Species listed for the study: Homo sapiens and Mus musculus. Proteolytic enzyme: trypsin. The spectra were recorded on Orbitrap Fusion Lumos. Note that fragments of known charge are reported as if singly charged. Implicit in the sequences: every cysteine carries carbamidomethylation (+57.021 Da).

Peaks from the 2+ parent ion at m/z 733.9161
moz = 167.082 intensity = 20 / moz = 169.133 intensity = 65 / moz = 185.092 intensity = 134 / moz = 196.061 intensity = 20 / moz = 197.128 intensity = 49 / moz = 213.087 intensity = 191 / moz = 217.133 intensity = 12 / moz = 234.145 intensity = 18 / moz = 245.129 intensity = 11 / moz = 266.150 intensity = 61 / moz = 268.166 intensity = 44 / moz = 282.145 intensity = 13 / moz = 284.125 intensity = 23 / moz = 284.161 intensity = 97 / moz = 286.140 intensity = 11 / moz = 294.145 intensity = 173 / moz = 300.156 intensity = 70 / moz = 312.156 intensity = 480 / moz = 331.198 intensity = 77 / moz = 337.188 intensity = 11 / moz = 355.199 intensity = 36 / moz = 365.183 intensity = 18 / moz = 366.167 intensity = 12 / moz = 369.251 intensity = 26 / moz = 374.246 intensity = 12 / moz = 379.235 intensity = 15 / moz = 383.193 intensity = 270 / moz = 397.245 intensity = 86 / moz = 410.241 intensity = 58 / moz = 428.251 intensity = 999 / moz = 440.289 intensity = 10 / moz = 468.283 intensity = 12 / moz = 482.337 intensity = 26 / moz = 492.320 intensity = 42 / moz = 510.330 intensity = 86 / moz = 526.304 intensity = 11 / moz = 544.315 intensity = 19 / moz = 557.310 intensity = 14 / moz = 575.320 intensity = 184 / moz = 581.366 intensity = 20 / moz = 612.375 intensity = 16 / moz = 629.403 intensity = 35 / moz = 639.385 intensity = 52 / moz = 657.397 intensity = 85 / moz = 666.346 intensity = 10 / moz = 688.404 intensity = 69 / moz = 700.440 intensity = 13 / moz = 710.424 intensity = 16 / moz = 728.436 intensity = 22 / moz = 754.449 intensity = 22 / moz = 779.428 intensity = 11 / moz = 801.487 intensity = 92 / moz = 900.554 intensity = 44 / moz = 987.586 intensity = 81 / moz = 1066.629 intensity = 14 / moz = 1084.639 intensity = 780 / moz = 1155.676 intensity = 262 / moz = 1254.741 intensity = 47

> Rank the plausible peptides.
DPVAPSVLLFPPSK 0.99

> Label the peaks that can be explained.
y2 (234.145), y3 (331.198), y4 (428.251), y5 (575.320), y6 (688.404), y7 (801.487), y8 (900.554), y9 (987.586), y10 (1084.639), y11 (1155.676), y12 (1254.741), b2 (213.087), b3 (312.156), b4 (383.193), b7 (666.346), b8 (779.428), y4-H2O (410.241), y5-H2O (557.310), y10-H2O (1066.629), b3-H2O (294.145), b4-H2O (365.183), a2 (185.092), a3 (284.161), a4 (355.199), internal-PV-CO (169.133), internal-PV (197.128), internal-FP-CO (217.133), internal-FP (245.129), internal-PVA (268.166), internal-PPS (282.145), internal-LLF (374.246), internal-PSVL (397.245), internal-PSVLL (510.330), internal-PSVLLF (657.397)